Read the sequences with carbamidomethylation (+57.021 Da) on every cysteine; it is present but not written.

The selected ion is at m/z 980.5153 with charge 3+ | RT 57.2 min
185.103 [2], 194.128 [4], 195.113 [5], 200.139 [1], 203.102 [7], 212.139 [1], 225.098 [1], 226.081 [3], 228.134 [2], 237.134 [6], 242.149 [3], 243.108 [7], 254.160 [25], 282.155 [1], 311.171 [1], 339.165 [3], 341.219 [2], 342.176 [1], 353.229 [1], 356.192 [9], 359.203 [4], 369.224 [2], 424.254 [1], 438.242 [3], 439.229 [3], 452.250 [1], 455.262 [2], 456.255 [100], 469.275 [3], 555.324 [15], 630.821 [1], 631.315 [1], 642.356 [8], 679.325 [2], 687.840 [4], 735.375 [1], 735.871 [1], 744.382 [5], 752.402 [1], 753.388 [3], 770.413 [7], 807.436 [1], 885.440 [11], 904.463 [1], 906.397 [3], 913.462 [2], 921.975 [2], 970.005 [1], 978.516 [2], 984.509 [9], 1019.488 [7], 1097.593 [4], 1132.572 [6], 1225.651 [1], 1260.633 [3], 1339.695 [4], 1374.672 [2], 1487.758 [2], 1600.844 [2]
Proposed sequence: DGLNSPNHAIIQNLINQLVDQSVPRPS 99%
Modified residues: none; Molecular formula: C126H207N39O42; Share of listed intensity explained: 89%; Cleavages seen: 17 of 26; Precursor neutral mass: 2938.524 Da; Stretches of unproven order: D1-A9, P26-S27
Interpreted peaks: y(4) 456.255, internal-PR 254.160, y(5) 555.324, y(8) 885.440, y(9) 984.509, internal-IQN 356.192, y(6) 642.356, y(7) 770.413, b(10) 1019.488, y(2) 203.102, internal-QN 243.108, b(11) 1132.572, b(14)++ 744.382, y(12) 1339.695, y(10) 1097.593, y(3) 359.203, b(13)++ 687.840, y(4)-NH3 439.229, y(7)-NH3 753.388, y(4)-H2O 438.242, b(9) 906.397, internal-IIQN 469.275, b(12) 1260.633, internal-IQ 242.149, b(17)++ 921.975, b(15) 1600.844, b(14) 1487.758, b(17)-NH3++ 913.462, b(13)-NH3++ 679.325, internal-NLIN 455.262, b(13) 1374.672, internal-NLI 341.219, internal-LN 228.134, b(18)++ 978.516, b(14)-NH3++ 735.871, y(3)-NH3 342.176, b(18)-NH3++ 970.005, internal-VPR 353.229, b(14)-H2O++ 735.375, b(12)++ 630.821, y(7)-H2O 752.402, internal-LN-CO 200.139, y(11) 1225.651

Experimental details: The sample was taken from Homo sapiens. Fragmented using HCD.